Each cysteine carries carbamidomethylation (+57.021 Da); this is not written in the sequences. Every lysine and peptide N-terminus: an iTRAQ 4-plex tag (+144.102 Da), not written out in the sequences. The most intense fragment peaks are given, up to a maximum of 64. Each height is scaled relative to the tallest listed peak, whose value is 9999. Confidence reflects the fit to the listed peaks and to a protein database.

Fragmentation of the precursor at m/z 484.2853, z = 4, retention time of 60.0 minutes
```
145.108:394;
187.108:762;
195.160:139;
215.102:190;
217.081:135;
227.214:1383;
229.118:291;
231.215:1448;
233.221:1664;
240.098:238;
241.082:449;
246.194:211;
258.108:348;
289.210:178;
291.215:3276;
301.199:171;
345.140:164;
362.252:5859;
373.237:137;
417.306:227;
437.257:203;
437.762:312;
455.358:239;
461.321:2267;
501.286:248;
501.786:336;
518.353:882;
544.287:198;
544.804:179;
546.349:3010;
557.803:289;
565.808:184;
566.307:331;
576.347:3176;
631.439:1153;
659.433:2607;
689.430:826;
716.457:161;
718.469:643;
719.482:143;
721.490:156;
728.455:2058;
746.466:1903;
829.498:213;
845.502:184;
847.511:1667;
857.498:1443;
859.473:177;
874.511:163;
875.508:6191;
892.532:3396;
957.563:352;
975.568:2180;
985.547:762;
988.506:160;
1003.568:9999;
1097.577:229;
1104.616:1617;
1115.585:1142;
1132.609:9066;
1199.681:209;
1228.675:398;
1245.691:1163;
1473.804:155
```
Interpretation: KEISEQELLDVAK
Probability correct: 99%
Modifications: only the fixed ones | Molecular formula: C77[13C]9H148N19[15N]3O27 | Protein: 5-methyltetrahydropteroyltriglutamate--homocysteine methyltransferase (metE, Q5F863) | Residues: 28-40 | Order not fixed by the main ion series: none
Fragment assignments: 291.215 is y(1), 362.252 is y(2), 461.321 is y(3), 576.347 is y(4), 689.430 is y(5), 417.306 is b(1), 546.349 is b(2), 659.433 is b(3), 746.466 is b(4), 875.508 is b(5), 1003.568 is b(6), 1132.609 is b(7), 1245.691 is b(8), 1473.804 is b(10), 728.455 is b(4)-H2O, 857.498 is b(5)-H2O, 985.547 is b(6)-H2O, 1115.585 is b(7)-NH3, 557.803 is b(7)-H2O 2+, 1228.675 is b(8)-NH3, 518.353 is a(2), 631.439 is a(3), 718.469 is a(4), 847.511 is a(5), 975.568 is a(6), 1104.616 is a(7), 187.108 is int DV-CO, 215.102 is int DV, 217.081 is int SE, 229.118 is int LD, 240.098 is int EQ-H2O, 258.108 is int EQ, 345.140 is int SEQ, 145.108 is tag ion

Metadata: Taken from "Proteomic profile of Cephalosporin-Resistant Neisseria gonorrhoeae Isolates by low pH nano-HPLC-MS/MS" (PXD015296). Sample: Neisseria gonorrhoeae. Experimental condition: material: cells; medium: GC agar; time: 20 h growth; extract: whole-cell lysate, tryptic peptides; itraq channels: reference strain ATCC 49226 (114) and three cephalosporin-resistant clinical isolates (115, 116, 117). Digestion protease: trypsin. Instrument of acquisition: Q Exactive.